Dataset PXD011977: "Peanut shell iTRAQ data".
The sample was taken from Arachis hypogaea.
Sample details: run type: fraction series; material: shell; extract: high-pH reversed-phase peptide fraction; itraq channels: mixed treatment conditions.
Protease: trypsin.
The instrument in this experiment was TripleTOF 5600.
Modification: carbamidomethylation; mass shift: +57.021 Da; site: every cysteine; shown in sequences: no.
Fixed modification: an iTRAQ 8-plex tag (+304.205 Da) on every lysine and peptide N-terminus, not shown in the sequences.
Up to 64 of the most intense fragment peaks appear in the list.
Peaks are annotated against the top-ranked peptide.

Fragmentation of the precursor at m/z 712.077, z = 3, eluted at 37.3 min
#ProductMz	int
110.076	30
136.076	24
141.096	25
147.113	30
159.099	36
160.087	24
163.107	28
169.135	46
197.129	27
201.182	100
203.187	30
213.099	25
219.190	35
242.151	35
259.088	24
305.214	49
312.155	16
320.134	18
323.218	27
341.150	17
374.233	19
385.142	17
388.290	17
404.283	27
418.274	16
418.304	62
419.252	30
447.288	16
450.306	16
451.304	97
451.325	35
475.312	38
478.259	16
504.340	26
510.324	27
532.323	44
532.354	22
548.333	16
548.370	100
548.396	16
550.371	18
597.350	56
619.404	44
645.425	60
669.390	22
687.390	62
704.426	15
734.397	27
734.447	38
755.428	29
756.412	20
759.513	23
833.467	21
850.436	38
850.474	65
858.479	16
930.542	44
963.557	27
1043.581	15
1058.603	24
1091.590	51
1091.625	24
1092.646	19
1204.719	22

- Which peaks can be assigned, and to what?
  451.325 y1 +K | 548.370 y2 +P | 619.404 y3 +A | 734.447 y4 +N[Deamidated] | 930.542 y6 +PV | 418.304 b1 +L | 475.312 b2 +G | 687.390 b4 +PN[Deamidated] | 850.474 b5 +Y | 963.557 b6 +L | 1091.590 b7 +Q | 669.390 b4-H2O | 312.155 int PVN[Deamidated] | 136.076 imm Y | 305.214 intact tag

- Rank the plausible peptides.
  LGPN[Deamidated]YLQIPVN[Deamidated]APK
How sure: fairly high
Next best: LGPN[Deamidated]YLQLPVN[Deamidated]APK, very low
Mass alone cannot separate the I and L versions.

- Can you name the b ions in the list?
  b1, b2, b4, b5, b6 and b7.